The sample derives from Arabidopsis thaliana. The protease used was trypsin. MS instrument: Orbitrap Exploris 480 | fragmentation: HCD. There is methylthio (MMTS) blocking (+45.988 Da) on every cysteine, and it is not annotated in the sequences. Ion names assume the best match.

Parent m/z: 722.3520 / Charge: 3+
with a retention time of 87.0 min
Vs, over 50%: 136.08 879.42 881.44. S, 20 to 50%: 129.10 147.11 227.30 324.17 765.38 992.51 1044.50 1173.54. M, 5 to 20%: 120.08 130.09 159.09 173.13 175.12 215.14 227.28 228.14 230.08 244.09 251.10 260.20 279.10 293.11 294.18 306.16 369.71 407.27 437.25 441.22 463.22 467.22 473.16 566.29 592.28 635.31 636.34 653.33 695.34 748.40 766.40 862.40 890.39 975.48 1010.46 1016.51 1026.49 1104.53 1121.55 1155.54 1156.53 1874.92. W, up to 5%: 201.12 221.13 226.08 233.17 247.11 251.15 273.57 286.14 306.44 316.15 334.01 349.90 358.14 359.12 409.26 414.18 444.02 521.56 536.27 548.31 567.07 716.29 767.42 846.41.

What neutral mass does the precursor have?
2164.034 Da, obtained as 3 × (m/z − 1.00728).

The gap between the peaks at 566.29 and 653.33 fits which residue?
The residue matching the gap of 87.04 is serine (S), residue mass 87.03.

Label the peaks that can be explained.
y1 +K = 147.11 | y2 +F = 294.18 | y3 +L = 407.27 | y5 +ND = 636.34 | y6 +E = 765.38 | y7 +N = 879.42 | y8 +I = 992.51 | y9 +E = 1121.55 | b3 +VSH = 324.17 | b4 +I = 437.25 | b5 +E = 566.29 | b6 +S = 653.33 | b8 +LD = 881.44 | b8++ = 441.22 | b9 +Y = 1044.50 | b10 +E = 1173.54 | y1-H2O = 129.10 | y1-NH3 = 130.09 | y7-NH3 = 862.40 | y8-NH3 = 975.48 | y9-NH3 = 1104.53 | b3-H2O = 306.16 | b6-H2O = 635.31 | b7-H2O = 748.40 | b9-H2O = 1026.49 | b10-H2O = 1155.54 | a4 = 409.26 | a9 = 1016.51 | int(SL-CO) = 173.13 | int(SL) = 201.12 | int(NE-H2O) = 226.08 | int(IN) = 228.14 | int(ND) = 230.08 | int(NE) = 244.09 | int(DY-CO) = 251.10 | int(HI) = 251.15 | int(DY) = 279.10 | int(YE) = 293.11 | int(SLD) = 316.15 | int(NEN) = 358.14 | int(END) = 359.12 | int(SHIE) = 467.22 | int(NEND) = 473.16 | imm(F) = 120.08 | imm(Y) = 136.08

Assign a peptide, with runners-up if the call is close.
{"VSHIESLDYEINENDLFK": "confident, 99%"}

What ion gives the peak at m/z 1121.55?
It is y9 at m/z 1121.55: the last 9 residues (EINENDLFK), charge 1+.

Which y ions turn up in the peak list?
y1, y2, y3, y5, y6, y7, y8 and y9.

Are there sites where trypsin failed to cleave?
Zero.

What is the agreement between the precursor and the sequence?
Theoretical m/z = 722.3514, thus error = +0.8 ppm.